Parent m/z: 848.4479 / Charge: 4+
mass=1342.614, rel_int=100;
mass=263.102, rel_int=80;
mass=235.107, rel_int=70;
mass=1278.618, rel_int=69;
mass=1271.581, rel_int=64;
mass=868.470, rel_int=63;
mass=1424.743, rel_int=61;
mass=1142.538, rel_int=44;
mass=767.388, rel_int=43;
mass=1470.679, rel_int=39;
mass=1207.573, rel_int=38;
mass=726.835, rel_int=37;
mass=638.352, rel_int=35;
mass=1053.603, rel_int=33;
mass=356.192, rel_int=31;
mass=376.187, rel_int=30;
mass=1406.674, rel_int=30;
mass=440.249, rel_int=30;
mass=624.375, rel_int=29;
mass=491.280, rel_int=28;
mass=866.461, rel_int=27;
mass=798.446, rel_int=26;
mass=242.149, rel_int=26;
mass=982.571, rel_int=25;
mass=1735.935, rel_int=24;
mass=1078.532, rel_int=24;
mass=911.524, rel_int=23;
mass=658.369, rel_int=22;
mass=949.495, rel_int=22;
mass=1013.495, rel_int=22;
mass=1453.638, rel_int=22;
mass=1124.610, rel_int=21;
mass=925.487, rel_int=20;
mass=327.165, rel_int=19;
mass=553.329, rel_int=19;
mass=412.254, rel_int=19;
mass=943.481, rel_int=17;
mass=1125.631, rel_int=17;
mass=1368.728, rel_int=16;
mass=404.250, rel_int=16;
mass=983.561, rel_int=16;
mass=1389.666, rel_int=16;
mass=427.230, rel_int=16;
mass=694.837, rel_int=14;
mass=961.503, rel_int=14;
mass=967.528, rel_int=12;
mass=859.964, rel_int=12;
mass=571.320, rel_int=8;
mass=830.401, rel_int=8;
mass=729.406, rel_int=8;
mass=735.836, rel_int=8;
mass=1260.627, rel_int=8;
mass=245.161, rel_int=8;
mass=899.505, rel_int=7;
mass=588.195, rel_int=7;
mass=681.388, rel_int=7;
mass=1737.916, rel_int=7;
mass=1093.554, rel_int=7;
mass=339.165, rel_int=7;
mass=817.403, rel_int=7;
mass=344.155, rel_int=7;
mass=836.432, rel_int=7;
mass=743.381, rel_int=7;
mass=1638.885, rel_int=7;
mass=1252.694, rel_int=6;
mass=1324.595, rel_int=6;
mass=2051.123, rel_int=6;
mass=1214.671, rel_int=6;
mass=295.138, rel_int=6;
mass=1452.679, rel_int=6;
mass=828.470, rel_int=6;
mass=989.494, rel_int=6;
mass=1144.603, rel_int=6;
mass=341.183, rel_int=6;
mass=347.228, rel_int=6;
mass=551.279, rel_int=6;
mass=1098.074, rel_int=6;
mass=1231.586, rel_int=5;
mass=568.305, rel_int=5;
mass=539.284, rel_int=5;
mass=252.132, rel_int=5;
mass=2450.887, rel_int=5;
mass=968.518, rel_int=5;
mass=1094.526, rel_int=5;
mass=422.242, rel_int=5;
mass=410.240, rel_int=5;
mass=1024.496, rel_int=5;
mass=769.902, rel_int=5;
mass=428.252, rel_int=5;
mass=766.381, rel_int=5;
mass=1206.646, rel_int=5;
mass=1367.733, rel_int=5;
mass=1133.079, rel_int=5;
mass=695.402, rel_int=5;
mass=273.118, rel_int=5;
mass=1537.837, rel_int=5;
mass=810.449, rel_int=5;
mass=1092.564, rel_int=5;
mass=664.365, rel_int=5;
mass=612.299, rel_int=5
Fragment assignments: 347.228 is y3 +TVK, 571.320 is y5 +SH, 798.446 is y7 +NL, 911.524 is y8 +L, 982.571 is y9 +A, 1053.603 is y10 +A, 1252.694 is y12 +QA, 1367.733 is y13 +D, 1424.743 is y14 +G, 1537.837 is y15 +I, 1638.885 is y16 +T, 1735.935 is y17 +P, 868.470 is y17++, 925.487 is y18++ +N, 1092.564 is y33+++, 263.102 is b2 +DF, 376.187 is b3 +I, 830.401 is b8, 943.481 is b9 +L, 859.964 is y17-NH3++, 235.107 is a2, 273.118 is int. ASN, 327.165 is int. PASA, 344.155 is int. AASN, 410.240 is int. IQPA, 412.254 is int. ALNL, 428.252 is int. LNLS, 440.249 is int. PASAL, 612.299 is int. PTIGDQ
Best hit: DFIQPASALIAASNAANPTIGDQAAALNLSHTVK, 0.99
Mass error: +1.3 ppm | Matched intensity: 35% | Backbone bonds with an ion: 18 of 33 | Source protein: TLN (MEDL_3174, A0A8S3Q0V7) | Organism: Mytilus edulis

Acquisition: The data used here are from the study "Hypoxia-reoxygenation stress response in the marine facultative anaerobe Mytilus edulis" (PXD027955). Source species: Mytilus edulis. Sample conditions: material: digestive gland mitochondria; extract: phosphoprotein enrichment; treatment: normoxic control. Cleavage enzyme: trypsin. Source instrument: Q Exactive.